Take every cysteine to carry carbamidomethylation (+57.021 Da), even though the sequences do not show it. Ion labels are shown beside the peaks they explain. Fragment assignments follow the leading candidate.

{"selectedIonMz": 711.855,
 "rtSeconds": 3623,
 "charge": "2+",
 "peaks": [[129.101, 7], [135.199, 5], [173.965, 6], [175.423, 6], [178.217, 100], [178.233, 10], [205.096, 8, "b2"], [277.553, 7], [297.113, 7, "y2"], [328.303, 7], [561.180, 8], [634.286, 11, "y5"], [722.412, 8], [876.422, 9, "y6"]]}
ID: FGAGTLK(gg)SLHYD
Posterior probability: 90%
Modifications: a diglycine remnant of ubiquitin on K7

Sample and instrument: The sample is from Homo sapiens. The proteins had been digested by trypsin. Precursors were fragmented using HCD; instrument: Orbitrap Fusion Lumos.